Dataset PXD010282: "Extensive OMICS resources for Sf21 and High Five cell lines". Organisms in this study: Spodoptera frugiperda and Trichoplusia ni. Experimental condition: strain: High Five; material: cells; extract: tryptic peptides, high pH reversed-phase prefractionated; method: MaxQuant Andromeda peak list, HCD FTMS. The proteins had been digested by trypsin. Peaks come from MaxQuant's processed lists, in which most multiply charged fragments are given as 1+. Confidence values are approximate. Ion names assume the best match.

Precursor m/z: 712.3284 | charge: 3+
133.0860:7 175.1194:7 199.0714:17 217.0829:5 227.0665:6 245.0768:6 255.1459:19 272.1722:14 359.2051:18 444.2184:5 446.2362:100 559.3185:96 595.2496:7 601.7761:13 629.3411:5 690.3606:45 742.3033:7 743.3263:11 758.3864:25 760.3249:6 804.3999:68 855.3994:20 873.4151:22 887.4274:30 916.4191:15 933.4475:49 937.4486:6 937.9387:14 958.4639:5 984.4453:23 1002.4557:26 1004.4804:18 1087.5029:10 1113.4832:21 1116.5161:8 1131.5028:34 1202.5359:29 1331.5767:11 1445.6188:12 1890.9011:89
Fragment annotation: 446.2362 y4, 559.3185 y5, 1890.9011 y16, 804.3999 y7, 933.4475 y8, 690.3606 y6, 1131.5028 b9, 1202.5359 b10, 1002.4557 b8, 758.3864 int. PDRFIE, 984.4453 b8-H2O, 873.4151 b7, 1113.4832 b9-H2O, 855.3994 b7-H2O, 255.1459 y2-NH3, 359.2051 y3, 1004.4804 y9, 916.4191 y8-NH3, 272.1722 y2, 601.7761 b10^2, 1445.6188 b12, 1331.5767 b11, 595.2496 b5-H2O, 175.1194 y1, 227.0665 b2-H2O, 937.4486 y16-NH3^2, 760.3249 b6, 245.0768 b2, 217.0829 a2, 629.3411 int. PDRFI
ID: EDPDRFIEEAENMLSSPR
Match probability: 0.99
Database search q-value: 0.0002
Protein: Afadin isoform X1 (LOC113495058, A0A7E5VM85)
Residues: 1676-1693
Taxon: Trichoplusia ni
Stretches of unproven order: E1-D2, P3-F6